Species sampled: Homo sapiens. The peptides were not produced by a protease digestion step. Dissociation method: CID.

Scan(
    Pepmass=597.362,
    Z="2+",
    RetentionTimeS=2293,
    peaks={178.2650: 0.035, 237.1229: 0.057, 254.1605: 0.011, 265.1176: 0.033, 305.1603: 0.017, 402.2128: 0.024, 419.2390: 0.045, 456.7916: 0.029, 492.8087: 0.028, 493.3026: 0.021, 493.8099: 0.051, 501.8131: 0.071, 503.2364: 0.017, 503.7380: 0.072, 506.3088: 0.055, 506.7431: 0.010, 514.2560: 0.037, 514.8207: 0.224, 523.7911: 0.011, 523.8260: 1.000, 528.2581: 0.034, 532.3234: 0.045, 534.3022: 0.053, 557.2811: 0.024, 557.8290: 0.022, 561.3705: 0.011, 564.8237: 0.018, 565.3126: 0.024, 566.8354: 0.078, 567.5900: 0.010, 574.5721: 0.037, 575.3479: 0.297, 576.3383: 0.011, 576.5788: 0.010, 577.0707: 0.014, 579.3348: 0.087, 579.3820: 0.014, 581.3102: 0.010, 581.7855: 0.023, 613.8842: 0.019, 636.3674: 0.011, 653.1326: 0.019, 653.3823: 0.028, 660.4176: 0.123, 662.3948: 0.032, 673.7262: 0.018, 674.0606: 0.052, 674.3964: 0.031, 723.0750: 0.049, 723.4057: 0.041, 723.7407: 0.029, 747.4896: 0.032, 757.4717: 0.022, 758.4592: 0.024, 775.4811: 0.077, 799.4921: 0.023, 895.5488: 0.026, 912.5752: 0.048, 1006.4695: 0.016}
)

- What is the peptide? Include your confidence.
  TYLRKIPRF (confident)

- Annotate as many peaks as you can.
  514.82: b(8)++
660.42: y(5)
775.48: b(6)
237.12: a(2)
506.31: b(8)-NH3++
534.30: b(4)
912.58: y(7)-NH3
419.24: y(3)
532.32: y(4)
265.12: b(2)
662.39: b(5)
747.49: a(6)
456.79: y(7)-NH3++
758.46: b(6)-NH3
402.21: y(3)-NH3
799.49: y(6)-NH3
757.47: b(6)-H2O
305.16: y(2)-NH3

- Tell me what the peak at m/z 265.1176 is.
  The signal at m/z 265.1176 is annotated b(2): the first 2 residues (TY), charge 1+.

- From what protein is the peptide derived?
  Coiled-coil domain-containing protein 14 (CCDC14, Q49A88), residues 78 to 86.

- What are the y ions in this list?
  y3, y4 and y5.